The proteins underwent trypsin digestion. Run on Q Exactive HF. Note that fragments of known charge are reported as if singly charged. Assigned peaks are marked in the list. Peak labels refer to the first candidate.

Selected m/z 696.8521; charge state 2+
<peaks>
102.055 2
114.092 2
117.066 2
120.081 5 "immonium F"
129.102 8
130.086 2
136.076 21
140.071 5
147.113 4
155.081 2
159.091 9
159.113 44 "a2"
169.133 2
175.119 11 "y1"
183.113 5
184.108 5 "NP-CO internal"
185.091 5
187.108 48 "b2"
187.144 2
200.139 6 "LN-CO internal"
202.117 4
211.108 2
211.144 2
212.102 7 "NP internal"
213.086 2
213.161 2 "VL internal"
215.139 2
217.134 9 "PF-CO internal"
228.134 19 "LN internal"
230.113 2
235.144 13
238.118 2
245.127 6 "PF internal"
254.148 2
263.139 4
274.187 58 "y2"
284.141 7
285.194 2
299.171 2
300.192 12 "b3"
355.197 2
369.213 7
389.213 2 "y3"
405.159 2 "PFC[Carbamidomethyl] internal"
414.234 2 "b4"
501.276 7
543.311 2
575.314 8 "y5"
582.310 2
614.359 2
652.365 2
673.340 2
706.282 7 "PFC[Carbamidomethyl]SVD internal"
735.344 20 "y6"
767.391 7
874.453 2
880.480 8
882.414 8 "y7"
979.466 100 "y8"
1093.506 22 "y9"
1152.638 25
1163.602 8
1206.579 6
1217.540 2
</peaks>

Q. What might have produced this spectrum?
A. SVLNPFC[Carbamidomethyl]SVDVR
How sure: high, 99%

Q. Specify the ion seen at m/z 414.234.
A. The ion b4 gives the peak at m/z 414.234; it corresponds to the first 4 residues (SVLN), charge 1+.

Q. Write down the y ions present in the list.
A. y1, y2, y3, y5, y6, y7, y8 and y9.